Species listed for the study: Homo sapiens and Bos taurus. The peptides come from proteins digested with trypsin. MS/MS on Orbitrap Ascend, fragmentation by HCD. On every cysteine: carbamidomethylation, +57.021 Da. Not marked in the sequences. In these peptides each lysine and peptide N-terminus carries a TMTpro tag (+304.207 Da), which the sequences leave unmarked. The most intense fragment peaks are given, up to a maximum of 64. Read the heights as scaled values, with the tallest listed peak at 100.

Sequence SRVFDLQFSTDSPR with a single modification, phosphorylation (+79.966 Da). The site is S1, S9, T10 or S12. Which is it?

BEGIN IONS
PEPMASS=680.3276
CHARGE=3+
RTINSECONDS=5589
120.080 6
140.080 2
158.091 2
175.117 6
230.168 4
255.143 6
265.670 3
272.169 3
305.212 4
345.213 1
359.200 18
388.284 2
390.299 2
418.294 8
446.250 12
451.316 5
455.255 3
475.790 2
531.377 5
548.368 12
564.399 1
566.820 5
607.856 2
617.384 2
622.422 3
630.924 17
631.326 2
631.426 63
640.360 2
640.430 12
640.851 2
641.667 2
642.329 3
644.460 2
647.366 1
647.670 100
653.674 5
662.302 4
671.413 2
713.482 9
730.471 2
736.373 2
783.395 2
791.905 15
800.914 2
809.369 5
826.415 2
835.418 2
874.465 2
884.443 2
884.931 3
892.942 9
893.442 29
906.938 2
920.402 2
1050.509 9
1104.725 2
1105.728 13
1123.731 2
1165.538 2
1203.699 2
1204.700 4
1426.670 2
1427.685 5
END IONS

Evidence: y6 at 662.302, y7 at 809.369 and y9 at 1050.509. Fits S1. Does not fit S9. The fragment evidence, y6 at 662.302, y7 at 809.369 and y9 at 1050.509, agrees with S1 but not with T10. The modification must be on S1, not on S12, to fit y3 at 359.200, y7 at 809.369 and y9 at 1050.509. Modified at S1: S[+79.9663]RVFDLQFSTDSPR.

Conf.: very high
Ions assigned: 120.08 imm(F) | 158.09 y1-NH3 | 175.12 y1 | 255.14 y2-NH3 | 265.67 b2-H3PO4++ | 272.17 y2 | 305.21 whole tag | 359.20 y3 | 446.25 b5-H3PO4++ | 566.82 b7-H3PO4++ | 640.36 b8-H3PO4++ | 647.67 precursor-H3PO4+++ | 662.30 y6 | 791.91 b11-H3PO4++ | 809.37 y7 | 835.42 b12-H3PO4++ | 920.40 y8-NH3 | 1050.51 y9 | 1165.54 y10